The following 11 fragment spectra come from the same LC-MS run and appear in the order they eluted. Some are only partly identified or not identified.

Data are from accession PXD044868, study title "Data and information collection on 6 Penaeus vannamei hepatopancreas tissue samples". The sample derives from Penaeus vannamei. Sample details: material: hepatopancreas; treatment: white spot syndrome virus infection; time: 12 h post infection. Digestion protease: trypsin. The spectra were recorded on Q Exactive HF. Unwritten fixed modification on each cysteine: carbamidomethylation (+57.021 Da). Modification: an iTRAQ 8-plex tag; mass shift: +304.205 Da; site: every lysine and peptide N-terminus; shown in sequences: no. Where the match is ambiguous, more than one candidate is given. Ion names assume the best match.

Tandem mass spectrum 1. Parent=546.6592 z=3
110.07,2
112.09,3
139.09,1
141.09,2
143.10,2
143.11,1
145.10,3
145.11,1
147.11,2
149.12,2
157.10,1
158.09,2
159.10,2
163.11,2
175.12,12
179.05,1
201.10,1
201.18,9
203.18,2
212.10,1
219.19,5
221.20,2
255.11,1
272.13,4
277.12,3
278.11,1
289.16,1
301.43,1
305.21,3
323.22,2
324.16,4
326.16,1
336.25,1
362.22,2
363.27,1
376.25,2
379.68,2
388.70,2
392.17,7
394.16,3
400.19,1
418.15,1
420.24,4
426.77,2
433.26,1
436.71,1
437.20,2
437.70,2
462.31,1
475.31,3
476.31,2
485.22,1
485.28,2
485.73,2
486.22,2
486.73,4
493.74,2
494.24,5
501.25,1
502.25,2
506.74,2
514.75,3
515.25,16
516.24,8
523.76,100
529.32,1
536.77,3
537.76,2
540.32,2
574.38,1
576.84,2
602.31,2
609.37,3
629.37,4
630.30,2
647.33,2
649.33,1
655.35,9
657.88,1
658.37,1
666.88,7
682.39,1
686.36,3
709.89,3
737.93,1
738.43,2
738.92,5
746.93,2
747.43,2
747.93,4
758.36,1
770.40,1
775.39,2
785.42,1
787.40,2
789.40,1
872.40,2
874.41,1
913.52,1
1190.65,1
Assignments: y1 (175.12); y5 (485.28); y7 (686.36); y8 (785.42); y9²⁺ (609.37); b1 (420.24); b2²⁺ (426.77); b3²⁺ (476.31); b5²⁺ (576.84); b8²⁺ (682.39); y1-NH3 (158.09); prec-H2O³⁺ (540.32); imm R-NH3 (112.09)
Putative peptide: DKVSNPGGVR as its M+1 isotope (favoured)
Observed mass: 1636.956 Da (M+1 peak)

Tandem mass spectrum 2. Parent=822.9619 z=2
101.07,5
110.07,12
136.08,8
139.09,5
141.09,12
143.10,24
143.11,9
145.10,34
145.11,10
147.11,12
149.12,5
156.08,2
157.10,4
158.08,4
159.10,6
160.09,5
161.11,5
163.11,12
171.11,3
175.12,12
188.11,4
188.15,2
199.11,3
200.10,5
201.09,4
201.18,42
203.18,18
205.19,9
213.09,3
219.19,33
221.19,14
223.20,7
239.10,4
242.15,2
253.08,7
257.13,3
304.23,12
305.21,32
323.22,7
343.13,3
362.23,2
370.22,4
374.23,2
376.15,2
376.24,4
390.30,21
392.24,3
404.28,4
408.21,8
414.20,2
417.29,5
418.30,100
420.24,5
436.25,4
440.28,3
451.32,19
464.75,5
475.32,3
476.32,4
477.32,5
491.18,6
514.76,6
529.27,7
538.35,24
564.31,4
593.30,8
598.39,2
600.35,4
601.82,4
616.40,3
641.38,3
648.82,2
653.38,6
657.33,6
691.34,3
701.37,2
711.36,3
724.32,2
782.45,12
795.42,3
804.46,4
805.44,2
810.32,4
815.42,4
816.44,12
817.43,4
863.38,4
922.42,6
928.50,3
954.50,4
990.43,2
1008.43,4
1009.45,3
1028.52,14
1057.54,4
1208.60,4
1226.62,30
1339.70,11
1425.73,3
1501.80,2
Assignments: y1 (451.32); y2 (538.35); y3 (653.38); y4 (816.44); y6 (1028.52); y6²⁺ (514.76); y8 (1226.62); b1 (418.30); b3 (616.40); y8-H2O (1208.60); b3-H2O (598.39); a1 (390.30); internal-PDY (376.15); internal-PDYD (491.18); imm Y (136.08); intact tag (305.21)
Putative peptide: LPTPDYDSK as its M+1 isotope (secure)
Cleavages seen: 6 of 8; Observed mass: 1643.909 Da (M+1 peak); Order not shown by the fragments: P2-T3, P4-D5

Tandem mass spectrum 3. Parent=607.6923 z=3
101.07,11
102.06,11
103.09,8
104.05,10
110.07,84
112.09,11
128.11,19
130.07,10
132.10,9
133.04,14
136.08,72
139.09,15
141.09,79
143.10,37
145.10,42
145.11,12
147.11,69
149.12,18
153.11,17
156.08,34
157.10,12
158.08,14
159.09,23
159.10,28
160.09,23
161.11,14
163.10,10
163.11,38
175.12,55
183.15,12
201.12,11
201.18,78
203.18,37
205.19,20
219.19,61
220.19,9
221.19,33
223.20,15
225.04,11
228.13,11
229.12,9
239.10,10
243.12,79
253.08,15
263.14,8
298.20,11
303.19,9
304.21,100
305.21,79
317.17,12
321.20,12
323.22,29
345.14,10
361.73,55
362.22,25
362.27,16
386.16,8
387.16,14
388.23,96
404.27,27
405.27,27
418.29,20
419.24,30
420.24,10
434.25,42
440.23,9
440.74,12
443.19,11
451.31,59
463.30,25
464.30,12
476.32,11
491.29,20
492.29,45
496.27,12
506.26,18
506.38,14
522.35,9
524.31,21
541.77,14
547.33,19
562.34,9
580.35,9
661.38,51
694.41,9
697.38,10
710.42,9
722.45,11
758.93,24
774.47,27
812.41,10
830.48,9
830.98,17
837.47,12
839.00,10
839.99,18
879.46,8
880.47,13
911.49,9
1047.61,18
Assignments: y1 (175.12); y2²⁺ (304.21); y3 (722.45); y3²⁺ (361.73); y4 (837.47); y4²⁺ (419.24); y6 (1047.61); y6²⁺ (524.31); y9²⁺ (694.41); b1 (434.25); b2 (547.33); b3 (661.38); b4 (774.47); imm E (102.06); imm R-NH3 (112.09)
Putative peptide: ELNLPLN(deam)DKR (secure)
Mass error: -3.6 ppm; Cleavages seen: 8 of 9; Observed mass: 1820.055 Da; Order not shown by the fragments: P5-L6

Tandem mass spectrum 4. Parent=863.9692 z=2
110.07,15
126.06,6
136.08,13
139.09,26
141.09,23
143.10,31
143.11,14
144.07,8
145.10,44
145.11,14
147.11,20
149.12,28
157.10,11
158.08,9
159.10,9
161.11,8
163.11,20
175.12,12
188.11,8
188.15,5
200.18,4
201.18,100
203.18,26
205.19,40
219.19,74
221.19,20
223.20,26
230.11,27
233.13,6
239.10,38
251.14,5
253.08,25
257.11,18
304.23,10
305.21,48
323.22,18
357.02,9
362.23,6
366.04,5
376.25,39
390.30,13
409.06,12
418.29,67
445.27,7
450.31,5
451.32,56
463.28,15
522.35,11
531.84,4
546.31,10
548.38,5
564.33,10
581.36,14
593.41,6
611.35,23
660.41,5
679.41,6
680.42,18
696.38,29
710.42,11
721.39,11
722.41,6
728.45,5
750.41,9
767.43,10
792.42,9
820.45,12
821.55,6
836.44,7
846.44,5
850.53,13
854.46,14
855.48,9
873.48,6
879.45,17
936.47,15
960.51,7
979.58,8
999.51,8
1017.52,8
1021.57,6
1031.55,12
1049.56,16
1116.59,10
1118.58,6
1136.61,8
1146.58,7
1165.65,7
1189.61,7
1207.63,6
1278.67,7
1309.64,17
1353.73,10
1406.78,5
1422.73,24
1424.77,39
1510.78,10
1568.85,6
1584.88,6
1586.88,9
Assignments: y1 (451.32); y2 (611.35); y3 (710.42); y4 (873.48); y5 (960.51); y6 (1031.55); y7 (1146.58); y8 (1309.64); b1 (418.29); b2 (581.36); b3 (696.38); b4 (767.43); b5 (854.46); b6 (1017.52); b7 (1116.59); b5-H2O (836.44); b6-H2O (999.51); a1 (390.30); imm Y (136.08)
Putative peptide: IYDASYVCK (secure)
Mass error: +1.0 ppm; Cleavages seen: 8 of 8; Observed mass: 1725.924 Da; Order not shown by the fragments: none

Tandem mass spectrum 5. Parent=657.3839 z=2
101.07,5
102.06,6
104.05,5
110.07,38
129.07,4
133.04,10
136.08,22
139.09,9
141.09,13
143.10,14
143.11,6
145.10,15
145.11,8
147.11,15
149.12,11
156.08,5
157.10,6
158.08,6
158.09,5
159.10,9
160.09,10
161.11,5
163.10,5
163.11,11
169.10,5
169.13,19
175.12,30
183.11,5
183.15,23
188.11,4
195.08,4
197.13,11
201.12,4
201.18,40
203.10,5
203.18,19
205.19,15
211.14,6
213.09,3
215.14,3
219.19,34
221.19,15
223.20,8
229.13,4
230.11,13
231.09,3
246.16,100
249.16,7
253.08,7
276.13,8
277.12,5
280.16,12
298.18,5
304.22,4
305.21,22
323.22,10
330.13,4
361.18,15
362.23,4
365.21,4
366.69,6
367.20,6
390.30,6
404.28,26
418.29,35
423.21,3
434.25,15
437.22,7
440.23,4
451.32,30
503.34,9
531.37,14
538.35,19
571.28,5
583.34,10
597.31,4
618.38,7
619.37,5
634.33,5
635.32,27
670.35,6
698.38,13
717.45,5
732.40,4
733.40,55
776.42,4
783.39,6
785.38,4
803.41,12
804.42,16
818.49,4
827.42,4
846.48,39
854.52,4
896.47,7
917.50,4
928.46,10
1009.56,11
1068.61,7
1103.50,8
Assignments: y1 (175.12); y2 (246.16); y3 (361.18); y5 (597.31); y6 (783.39); y7 (896.47); b1 (418.29); b2 (531.37); b3 (717.45); b4 (854.52); b6 (1068.61); y1-NH3 (158.09); y2-NH3 (229.13); a1 (390.30); internal-WHV (423.21); imm H (110.07)
Putative peptide: LIWHVN(deam)AR (secure)
Mass error: -2.0 ppm; Cleavages seen: 7 of 7; Observed mass: 1312.753 Da; Order not shown by the fragments: none

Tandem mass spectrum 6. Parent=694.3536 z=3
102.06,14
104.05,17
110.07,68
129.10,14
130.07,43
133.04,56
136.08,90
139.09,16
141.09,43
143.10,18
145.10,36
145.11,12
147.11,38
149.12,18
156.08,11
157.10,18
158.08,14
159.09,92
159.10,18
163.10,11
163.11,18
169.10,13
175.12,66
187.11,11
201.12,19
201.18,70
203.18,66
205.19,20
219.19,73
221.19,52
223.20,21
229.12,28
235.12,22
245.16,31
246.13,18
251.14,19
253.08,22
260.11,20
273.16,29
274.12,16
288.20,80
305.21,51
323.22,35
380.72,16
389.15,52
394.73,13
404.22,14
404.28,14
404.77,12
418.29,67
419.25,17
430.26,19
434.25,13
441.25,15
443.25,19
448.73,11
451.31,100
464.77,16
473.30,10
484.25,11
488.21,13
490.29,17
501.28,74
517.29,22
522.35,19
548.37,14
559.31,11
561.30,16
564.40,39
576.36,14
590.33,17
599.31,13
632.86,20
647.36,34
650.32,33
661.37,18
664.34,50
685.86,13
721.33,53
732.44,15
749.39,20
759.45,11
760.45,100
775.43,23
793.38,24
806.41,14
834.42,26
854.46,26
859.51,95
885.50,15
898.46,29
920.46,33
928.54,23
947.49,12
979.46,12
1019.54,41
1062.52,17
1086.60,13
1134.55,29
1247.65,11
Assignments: y1 (175.12); y2 (288.20); y5 (561.30); y6 (721.33); y7 (834.42); y8 (947.49); y9 (1062.52); b1 (419.25); b2 (490.29); b3 (650.32); b4 (749.39); b5 (806.41); b7 (920.46); b8 (1019.54); b9 (1134.55); b10 (1247.65); imm C(cam) (133.04)
Putative peptide: NACVGGGVDLICSADIR (secure)
Mass error: +2.0 ppm; Cleavages seen: 13 of 16; Observed mass: 2080.039 Da; Order not shown by the fragments: S13-D15

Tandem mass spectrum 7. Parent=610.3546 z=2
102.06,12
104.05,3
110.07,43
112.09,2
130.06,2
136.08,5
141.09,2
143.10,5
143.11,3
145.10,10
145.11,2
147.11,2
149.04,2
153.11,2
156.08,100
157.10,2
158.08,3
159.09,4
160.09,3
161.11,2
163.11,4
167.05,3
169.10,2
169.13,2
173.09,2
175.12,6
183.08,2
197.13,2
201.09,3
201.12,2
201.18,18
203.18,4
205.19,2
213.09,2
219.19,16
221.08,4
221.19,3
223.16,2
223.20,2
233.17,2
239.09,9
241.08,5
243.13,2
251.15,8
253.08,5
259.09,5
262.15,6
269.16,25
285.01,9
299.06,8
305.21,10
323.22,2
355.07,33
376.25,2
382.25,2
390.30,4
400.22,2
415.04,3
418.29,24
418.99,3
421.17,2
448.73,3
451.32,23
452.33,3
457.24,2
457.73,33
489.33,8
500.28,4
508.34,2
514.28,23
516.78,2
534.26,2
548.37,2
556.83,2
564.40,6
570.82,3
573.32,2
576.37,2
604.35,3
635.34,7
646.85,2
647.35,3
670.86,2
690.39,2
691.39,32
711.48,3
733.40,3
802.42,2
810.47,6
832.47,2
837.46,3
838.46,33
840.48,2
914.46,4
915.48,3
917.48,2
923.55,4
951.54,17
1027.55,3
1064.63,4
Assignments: y1 (156.08); y2 (269.16); y3 (382.25); y7 (802.42); b1 (418.29); b2 (489.33); b3 (576.37); b4 (691.39); b5 (838.46); b6 (951.54); b7 (1064.63); y2-H2O (251.15); a1 (390.30); a3 (548.37); a5 (810.47); a6 (923.55); internal-ASDF (421.17); imm H (110.07)
Putative peptide: IASDFILH (secure)
Mass error: +2.6 ppm; Cleavages seen: 7 of 7; Observed mass: 1218.695 Da; Order not shown by the fragments: none

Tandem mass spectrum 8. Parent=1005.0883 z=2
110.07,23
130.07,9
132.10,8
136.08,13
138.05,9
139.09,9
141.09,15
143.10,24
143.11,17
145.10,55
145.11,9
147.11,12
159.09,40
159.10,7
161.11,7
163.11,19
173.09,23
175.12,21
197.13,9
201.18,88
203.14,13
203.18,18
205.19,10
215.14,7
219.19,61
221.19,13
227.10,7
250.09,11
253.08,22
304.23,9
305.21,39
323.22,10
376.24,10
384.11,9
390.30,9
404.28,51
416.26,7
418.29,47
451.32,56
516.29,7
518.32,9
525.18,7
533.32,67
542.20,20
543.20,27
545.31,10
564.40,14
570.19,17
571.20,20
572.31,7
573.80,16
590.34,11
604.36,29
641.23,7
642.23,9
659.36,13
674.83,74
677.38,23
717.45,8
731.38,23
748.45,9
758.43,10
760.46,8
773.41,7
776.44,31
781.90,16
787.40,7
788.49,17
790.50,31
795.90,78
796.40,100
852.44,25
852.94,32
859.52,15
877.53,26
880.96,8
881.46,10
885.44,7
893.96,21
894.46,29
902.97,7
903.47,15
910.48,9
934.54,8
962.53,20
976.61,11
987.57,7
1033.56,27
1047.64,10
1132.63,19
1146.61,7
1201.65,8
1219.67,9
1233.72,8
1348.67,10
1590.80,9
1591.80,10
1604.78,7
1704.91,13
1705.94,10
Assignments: y1 (451.32); y2 (564.40); y4 (790.50); y5 (877.53); y6 (976.61); y7 (1047.64); y8 (1233.72); b1 (418.29); b2 (533.32); b3 (590.34); b4 (677.38); b5 (776.44); b6 (962.53); b7 (1033.56); b8 (1132.63); b9 (1219.67); y5-H2O (859.52); b4-H2O (659.36); b5-H2O (758.43); b9-H2O (1201.65); a1 (390.30); a5 (748.45); imm W (159.09)
Putative peptide: LDGSVWAVSPELK (probable)
Mass error: +8.3 ppm; Cleavages seen: 11 of 12; Observed mass: 2008.162 Da; Order not shown by the fragments: P10-E11

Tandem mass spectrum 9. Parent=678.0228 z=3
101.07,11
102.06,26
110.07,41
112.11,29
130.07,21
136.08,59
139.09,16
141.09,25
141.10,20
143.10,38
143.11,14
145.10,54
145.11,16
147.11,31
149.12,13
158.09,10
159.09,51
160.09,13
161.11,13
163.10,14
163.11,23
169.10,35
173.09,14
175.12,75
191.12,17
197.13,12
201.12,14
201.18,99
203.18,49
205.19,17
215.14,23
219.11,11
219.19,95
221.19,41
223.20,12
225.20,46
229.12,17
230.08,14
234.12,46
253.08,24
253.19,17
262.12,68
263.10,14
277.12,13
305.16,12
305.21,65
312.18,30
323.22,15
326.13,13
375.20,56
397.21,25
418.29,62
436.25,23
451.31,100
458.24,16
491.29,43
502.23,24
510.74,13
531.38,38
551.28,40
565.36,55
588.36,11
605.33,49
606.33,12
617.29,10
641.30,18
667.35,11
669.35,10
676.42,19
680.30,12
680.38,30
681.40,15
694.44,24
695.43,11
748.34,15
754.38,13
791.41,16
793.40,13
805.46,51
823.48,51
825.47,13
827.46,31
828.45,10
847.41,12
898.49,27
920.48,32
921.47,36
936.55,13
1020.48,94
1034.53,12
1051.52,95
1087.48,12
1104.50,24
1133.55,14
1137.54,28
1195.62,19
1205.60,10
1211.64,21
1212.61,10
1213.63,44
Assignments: y1 (451.31); y2 (565.36); y3 (680.38); y4 (827.46); y5 (898.49); b1 (491.29); b2 (605.33); b3 (791.41); b5 (1020.48); b6 (1133.55); imm W (159.09)
Putative peptide: WNWNDIAFDNK as its M+1 isotope (secure)
Cleavages seen: 9 of 10; Observed mass: 2031.047 Da (M+1 peak); Order not shown by the fragments: N4-D5

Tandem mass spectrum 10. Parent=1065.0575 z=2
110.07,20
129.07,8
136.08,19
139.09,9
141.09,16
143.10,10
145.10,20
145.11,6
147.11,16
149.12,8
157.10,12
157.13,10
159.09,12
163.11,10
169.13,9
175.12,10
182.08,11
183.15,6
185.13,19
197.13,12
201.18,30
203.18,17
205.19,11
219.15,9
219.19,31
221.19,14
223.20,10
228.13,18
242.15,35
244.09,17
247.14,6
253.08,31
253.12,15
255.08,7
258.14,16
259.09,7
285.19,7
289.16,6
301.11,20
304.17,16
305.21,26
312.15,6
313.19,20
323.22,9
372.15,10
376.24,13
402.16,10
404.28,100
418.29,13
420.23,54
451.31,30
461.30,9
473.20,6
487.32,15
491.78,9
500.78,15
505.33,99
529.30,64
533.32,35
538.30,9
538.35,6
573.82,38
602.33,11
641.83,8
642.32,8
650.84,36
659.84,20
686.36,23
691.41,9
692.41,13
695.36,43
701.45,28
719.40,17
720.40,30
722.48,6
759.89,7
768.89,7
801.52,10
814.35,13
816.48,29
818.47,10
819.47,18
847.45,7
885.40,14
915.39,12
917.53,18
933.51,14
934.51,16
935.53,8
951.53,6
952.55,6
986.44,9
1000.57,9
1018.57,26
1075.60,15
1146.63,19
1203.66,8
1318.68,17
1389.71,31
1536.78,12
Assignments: y1 (182.08); y2 (253.12); b1 (404.28); b2 (505.33); b4 (701.45); b5 (816.48); b6 (917.53); b7 (1018.57); b8 (1075.60); b9 (1146.63); b10 (1203.66); b11 (1318.68); b12 (1389.71); b13 (1536.78); b2-H2O (487.32); b7-H2O (1000.57); internal-VGA (228.13); internal-GAL (242.15); internal-AGD (244.09); internal-GAGD (301.11); internal-FVG (304.17); internal-PVD (312.15); internal-GALA (313.19); imm Y (136.08)
Putative peptide: VTPVDTTGAGDAFVGALAY (secure)
Mass error: +0.4 ppm; Cleavages seen: 14 of 18; Observed mass: 2128.100 Da; Order not shown by the fragments: P3-V4, V14-L17

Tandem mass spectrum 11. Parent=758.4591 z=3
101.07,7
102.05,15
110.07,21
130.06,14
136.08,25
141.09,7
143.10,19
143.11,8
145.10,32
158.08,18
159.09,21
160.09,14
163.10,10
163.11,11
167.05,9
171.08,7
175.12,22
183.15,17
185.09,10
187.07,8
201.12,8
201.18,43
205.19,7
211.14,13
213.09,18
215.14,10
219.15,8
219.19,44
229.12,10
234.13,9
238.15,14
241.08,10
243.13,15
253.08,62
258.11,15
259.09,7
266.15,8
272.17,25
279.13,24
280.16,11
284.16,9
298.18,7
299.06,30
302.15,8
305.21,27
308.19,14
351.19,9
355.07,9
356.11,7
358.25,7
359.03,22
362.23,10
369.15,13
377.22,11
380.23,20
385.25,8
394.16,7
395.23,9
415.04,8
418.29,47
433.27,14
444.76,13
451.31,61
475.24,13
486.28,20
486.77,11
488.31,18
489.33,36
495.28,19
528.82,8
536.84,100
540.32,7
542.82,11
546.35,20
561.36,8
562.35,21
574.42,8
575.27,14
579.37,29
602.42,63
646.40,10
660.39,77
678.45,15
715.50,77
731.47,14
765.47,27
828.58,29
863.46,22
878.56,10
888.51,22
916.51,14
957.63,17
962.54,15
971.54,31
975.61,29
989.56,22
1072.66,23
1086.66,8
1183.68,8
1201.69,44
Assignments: y1 (451.31); y2 (579.37); y3 (678.45); y4 (765.47); y5 (878.56); y6 (975.61); y6²⁺ (488.31); y7 (1072.66); y7²⁺ (536.84); b1 (418.29); b2 (489.33); b3 (602.42); b4 (715.50); b5 (828.58); b6 (957.63); b7 (1086.66); b8 (1201.69); y2-H2O (561.36); y2-NH3 (562.35); b8-H2O (1183.68); a3 (574.42); internal-PLS-H2O (280.16); internal-PLS (298.18); internal-PPL (308.19); internal-PPLS (395.23); imm Q (101.07); imm E (102.05); intact tag (305.21)
Putative peptide: LALLLEEDPPLSVQK (secure)
Mass error: +2.2 ppm; Cleavages seen: 14 of 14; Observed mass: 2272.355 Da; Order not shown by the fragments: none